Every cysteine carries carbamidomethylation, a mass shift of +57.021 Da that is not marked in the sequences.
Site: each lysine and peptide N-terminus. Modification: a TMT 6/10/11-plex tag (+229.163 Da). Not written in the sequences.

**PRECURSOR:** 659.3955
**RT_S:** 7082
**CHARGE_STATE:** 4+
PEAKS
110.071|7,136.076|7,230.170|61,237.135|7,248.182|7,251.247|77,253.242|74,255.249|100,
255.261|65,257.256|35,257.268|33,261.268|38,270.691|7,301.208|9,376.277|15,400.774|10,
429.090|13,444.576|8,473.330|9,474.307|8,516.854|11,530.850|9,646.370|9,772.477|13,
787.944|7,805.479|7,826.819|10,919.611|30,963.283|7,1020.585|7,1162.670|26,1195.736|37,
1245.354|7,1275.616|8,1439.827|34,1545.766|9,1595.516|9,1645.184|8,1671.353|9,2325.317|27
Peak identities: 376.277 [y1 +K] | 772.477 [y5] | 1195.736 [y9] | 787.944 [y12(2+) +YTD] | 400.774 [b3(2+) +VKN] | 474.307 [b4(2+) +F] | 530.850 [b5(2+) +I] | 1439.827 [b8 +YTD] | 805.479 [b10(2+) +VA] | 136.076 [Imm-Y] | 230.170 [intact tag]
Candidate sequences:
1. VKNFIYTDVAPRPDLAK: 0.90
Modifications: only the fixed ones | Formula: C114[13C]12H203N26[15N]3O31 | Calculated mass: 2633.5513 Da | Error: +0.6 ppm | Explained intensity: 24% | Backbone bonds with an ion: 7 of 16 | Protein match: Glyoxylate reductase/hydroxypyruvate reductase (A0A3Q2GP95) | Position in protein: 207-223 | Organism: Cyprinodon variegatus | Measured neutral mass: 2633.553 Da

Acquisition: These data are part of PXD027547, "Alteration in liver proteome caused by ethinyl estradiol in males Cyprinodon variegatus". The biological material was derived from Cyprinodon variegatus. The study asks how the synthetic estrogen ethinyl estradiol changes the liver proteome of adult male sheepshead minnow. Fish were exposed to 100 ng/L ethinyl estradiol or a DMSO solvent control for 7 days. Five pools per treatment, each of three fish, were labelled in one TMT10-plex set and split into 8 fractions. Recorded for this sample: run type: fraction series; material: liver; sex: male; TMT mix: 5 ethinyl estradiol 100 ng/L pools and 5 solvent control (DMSO) pools; time: 7 days exposure. Protein digestion was performed with trypsin. Acquisition was done on LTQ Orbitrap Elite.